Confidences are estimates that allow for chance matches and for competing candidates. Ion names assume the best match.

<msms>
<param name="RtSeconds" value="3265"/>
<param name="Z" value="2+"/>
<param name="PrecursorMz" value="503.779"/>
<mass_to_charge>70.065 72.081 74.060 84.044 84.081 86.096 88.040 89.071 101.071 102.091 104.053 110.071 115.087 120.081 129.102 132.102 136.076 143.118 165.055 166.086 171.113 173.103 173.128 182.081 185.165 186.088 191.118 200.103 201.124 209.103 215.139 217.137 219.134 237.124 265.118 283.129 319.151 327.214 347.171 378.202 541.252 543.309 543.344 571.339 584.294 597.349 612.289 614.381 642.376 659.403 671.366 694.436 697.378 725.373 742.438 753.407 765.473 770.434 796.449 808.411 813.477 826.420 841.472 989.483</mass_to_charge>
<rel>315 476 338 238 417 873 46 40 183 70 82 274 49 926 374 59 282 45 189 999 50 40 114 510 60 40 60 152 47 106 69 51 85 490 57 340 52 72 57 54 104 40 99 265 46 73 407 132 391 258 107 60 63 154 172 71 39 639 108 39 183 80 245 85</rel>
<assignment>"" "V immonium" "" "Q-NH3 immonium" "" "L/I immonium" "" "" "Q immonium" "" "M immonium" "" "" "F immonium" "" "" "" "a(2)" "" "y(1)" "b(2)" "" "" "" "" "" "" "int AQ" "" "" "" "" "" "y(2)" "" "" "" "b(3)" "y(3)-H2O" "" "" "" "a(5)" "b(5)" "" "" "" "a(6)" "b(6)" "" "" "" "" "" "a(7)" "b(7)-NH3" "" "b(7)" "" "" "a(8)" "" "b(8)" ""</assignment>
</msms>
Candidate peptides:
1. VARLMAQAF - confident
Modifications: none | Formula: C45H75N13O11S | Calculated monoisotopic mass: 1005.5430 Da | Share of listed intensity explained: 54% | Cleavages seen: 6 of 8 | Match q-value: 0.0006 | Protein match: Fanconi anemia group A protein (FANCA, O15360) | Residues: 411-419 | Species: Homo sapiens | Neutral mass: 1005.543 Da | Residues the ladder does not order: V1-A2, L4-M5
Another precursor seems to contribute: HAQGFALTY (2+), giving 182.081 [y(1)], 209.103 [b(2)], 283.129 [y(2)], 541.252 [b(5)], 612.289 [b(6)], 725.373 [b(7)], 826.420 [b(8)]

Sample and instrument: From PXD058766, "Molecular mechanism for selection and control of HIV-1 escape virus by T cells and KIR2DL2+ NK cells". Organisms in this study: Homo sapiens and Human immunodeficiency virus 1. Experimental condition: strain: CD4.221-C*12:02; material: B lymphoblastoid cells; treatment: HIV-1 NL4-3 PolV472A infection; genotype: virus Pol V472A mutant; time: 3 days post infection; extract: HLA class I peptides (W6/32 immunoprecipitation); fraction: even fraction pool. The peptides were measured without protease digestion. Run on Q Exactive HF.